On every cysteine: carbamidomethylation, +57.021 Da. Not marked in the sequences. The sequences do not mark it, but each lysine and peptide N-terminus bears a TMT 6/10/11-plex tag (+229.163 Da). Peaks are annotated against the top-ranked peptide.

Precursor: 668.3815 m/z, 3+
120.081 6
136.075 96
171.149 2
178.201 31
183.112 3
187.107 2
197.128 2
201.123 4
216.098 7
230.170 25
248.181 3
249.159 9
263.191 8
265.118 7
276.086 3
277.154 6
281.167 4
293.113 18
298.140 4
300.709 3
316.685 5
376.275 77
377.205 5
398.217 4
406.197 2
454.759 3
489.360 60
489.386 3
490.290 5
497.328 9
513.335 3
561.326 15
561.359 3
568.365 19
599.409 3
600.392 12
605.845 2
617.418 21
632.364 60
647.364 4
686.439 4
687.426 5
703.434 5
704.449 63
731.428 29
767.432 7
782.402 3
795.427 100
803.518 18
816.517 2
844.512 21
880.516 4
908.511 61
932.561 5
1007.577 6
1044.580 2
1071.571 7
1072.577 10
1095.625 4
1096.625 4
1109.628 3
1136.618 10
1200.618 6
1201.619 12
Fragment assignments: y1 376.275 | y2 489.360 | y3 617.418 | y4 704.449 | y5 803.518 | y6 932.561 | y7 1095.625 | b1 377.205 | b2 490.290 | b3 561.326 | b4 632.364 | b5 795.427 | b6 908.511 | b7 1071.571 | b8 1200.618 | y3-H2O 599.409 | y3-NH3 600.392 | y4-H2O 686.439 | y4-NH3 687.426 | b3-CH4SO 497.328 | b4-CH4SO 568.365 | b5-CH4SO 731.428 | b6-CH4SO 844.512 | b7-CH4SO 1007.577 | b8-CH4SO 1136.618 | a5 767.432 | a6 880.516 | internal-VS 187.107 | internal-SQ 216.098 | internal-YL-CO 249.159 | internal-YE-CO 265.118 | internal-YL 277.154 | internal-YE 293.113 | internal-LYE 406.197 | imm(Y) 136.075 | intact tag 230.170 | y7 iso1 1096.625
Assignment: M(ox)LAAYLYEVSQLK
Confidence: 99%
Competing matches: none found
Monoisotopic mass: 2002.1215 Da
Error: +0.6 ppm
Share of listed intensity explained: 86%
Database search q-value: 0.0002
Taxon: Mus musculus

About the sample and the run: The biological source of the sample is Mus musculus. Sample details: run type: fraction series; material: liver; genotype: Hlcs floxed; time: 24 h fasted; tmt mix: eGFP-injected control and iCre-injected Hlcs liver knockout; fraction: 24. Enzyme: trypsin. Tandem mass spectra were obtained on Orbitrap Fusion Lumos by means of HCD fragmentation.